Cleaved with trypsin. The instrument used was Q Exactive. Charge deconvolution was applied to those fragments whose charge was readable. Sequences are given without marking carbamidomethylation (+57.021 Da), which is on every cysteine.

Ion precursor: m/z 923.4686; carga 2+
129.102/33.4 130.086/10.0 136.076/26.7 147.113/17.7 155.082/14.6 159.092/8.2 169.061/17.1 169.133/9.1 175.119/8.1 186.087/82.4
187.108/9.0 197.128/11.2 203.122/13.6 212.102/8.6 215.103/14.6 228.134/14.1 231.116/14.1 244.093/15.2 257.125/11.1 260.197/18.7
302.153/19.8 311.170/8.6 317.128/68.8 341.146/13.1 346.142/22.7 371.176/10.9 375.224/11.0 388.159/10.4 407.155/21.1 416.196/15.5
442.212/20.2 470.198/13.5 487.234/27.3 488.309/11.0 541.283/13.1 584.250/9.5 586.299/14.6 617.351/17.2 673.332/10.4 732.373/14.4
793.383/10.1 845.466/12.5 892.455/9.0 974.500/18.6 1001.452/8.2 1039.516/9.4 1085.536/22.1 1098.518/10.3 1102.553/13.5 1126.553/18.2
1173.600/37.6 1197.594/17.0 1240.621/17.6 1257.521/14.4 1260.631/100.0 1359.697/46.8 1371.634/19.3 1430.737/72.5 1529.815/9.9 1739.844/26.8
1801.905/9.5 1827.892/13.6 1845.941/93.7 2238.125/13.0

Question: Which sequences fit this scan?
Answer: GQMVAVSAQELDELDLK
Probability correct: 0.99

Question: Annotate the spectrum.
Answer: 129.10 -> y1-H2O; 130.09 -> y1-NH3; 147.11 -> y1; 169.06 -> b2-NH3; 186.09 -> b2; 187.11 -> int(VS); 203.12 -> int(MV-CO); 231.12 -> int(MV); 260.20 -> y2; 302.15 -> int(MVA); 317.13 -> b3; 375.22 -> y3; 416.20 -> b4; 487.23 -> b5; 488.31 -> y4; 586.30 -> b6; 617.35 -> y5; 673.33 -> b7; 732.37 -> y6; 845.47 -> y7; 974.50 -> y8; 1085.54 -> y9-NH3; 1102.55 -> y9; 1173.60 -> y10; 1260.63 -> y11; 1359.70 -> y12; 1430.74 -> y13; 1529.82 -> y14

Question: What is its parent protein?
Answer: Uncharacterized protein (NEMVEDRAFT_v1g233305, A7SK16), residues 230 to 246.

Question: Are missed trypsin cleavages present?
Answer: Count: 0.